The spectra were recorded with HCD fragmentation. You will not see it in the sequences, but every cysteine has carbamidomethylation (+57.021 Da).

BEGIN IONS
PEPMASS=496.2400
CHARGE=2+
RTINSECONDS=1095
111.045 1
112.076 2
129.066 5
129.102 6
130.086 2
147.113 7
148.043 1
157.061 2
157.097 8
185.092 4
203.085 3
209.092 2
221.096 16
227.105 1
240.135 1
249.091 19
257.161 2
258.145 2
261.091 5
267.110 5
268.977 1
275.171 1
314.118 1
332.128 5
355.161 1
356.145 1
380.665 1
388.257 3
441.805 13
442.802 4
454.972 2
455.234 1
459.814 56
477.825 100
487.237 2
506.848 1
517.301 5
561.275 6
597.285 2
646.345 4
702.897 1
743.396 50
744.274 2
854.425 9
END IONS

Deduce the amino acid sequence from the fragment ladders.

The precursor at m/z 496.2400, charge 2+, has a neutral mass of 990.465 Da.

y series, C-terminal residue first, counted from water plus a proton (19.018):
y1 147.113: +128.095 = K
y2 275.171: +128.058 = Q
y3 388.257: +113.086 = L/I
y4 517.301: +129.044 = E
y5 646.345: +129.044 = E
y6 743.396: +97.051 = P
Remainder from the last y ion to MH+: 248.08 = a mass that would fit M(+15.99) + T

That gives [248.08]PEELQK; these steps do not settle the rest. I and L are not distinguished.

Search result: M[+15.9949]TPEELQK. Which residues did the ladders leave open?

Gap 248.08 -> M[+15.9949]T (248.083)
Its calculated mass is 990.469 Da, and the precursor gives 990.465.

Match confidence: 90%
Identified fragments: y1 147.11 | y2 275.17 | y3 388.26 | y4 517.30 | y5 646.35 | y6 743.40 | b2 249.09 | y1-18 129.10 | y1-17 130.09 | y2-18 257.16 | y2-17 258.15 | b2-64 185.09 | a2 221.10 | parent-18^2 487.24 | internal PEE 356.15